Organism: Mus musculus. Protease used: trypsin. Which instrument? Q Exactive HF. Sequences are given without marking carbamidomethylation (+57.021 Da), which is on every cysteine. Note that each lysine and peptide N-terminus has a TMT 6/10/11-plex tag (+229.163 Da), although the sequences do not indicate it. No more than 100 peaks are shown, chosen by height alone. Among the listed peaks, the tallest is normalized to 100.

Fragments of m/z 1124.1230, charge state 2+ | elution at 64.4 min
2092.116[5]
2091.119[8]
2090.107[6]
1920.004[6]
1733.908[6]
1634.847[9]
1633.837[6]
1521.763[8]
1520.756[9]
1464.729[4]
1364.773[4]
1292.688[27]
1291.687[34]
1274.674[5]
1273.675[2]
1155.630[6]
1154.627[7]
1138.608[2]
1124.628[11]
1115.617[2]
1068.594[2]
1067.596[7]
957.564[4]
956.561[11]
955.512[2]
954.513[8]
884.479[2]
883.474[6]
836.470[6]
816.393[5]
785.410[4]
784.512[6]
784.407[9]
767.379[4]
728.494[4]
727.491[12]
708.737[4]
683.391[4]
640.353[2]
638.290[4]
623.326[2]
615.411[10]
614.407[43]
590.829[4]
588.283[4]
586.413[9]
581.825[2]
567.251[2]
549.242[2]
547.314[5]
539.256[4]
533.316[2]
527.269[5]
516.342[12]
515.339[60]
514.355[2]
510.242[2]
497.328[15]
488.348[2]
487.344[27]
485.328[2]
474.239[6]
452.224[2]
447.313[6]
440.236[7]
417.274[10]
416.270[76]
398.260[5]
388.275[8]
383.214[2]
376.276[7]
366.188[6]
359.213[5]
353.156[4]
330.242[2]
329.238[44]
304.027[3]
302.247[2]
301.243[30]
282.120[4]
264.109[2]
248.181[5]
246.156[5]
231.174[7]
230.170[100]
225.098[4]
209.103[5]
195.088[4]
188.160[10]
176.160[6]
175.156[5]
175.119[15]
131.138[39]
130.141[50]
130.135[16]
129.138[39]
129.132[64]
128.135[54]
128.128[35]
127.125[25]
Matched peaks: y1 (175.119); y2 (246.156); y3 (383.214); y4 (440.236); y5 (527.269); y6 (640.353); y8 (784.407); y9 (883.474); y10 (954.513); y11 (1067.596); y12 (1154.627); y13 (1291.687); y16 (1520.756); y17 (1633.837); b1 (329.238); b2 (416.270); b3 (515.339); b4 (614.407); b5 (727.491); b6 (784.512); b8 (956.561); b10++ (590.829); b12 (1364.773); y3-NH3 (366.188); y5-NH3 (510.242); y6-NH3 (623.326); y8-NH3 (767.379); y13-H2O (1273.675); b2-H2O (398.260); b3-H2O (497.328); b10-H2O++ (581.825); a1 (301.243); a2 (388.275); a3 (487.344); a4 (586.413); p-NH3++ (1115.617); GH internal (195.088); HA internal (209.103); HS internal (225.098); SGH-H2O internal (264.109); SGH internal (282.120); SGHA internal (353.156); whole tag (230.170); tag reporter (127.125); tag reporter (128.128); tag reporter (128.135); tag reporter (129.132); tag reporter (129.138); tag reporter (130.135); tag reporter (130.141); tag reporter (131.138); whole tag iso1 (231.174); a1 iso1 (302.247); b1 iso1 (330.242); b2 iso1 (417.274); a3 iso1 (488.348); b3 iso1 (516.342); b4 iso1 (615.411); b5 iso1 (728.494); y8 iso1 (785.410); y9 iso1 (884.479); y10 iso1 (955.512); b8 iso1 (957.564); y11 iso1 (1068.594); y12 iso1 (1155.630); y13 iso1 (1292.688); y16 iso1 (1521.763); y17 iso1 (1634.847)
Likeliest peptide: VSVVLGGDHSLAVGSISGHAR
Confidence in the match: 0.99
PTMs: only the fixed ones
Chemical formula: C94[13C]4H164N29[15N]O30
Calculated monoisotopic mass: 2246.2334 Da
Precursor error: -0.9 ppm
Explained intensity: 87%
Bonds covered: 18 of 20
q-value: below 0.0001
Protein match: Arginase-1 (Arg1, Q61176)
Protein positions: 93-113
Measured neutral mass: 2246.231 Da
Order not fixed by the main ion series: G7-D8, G14-S15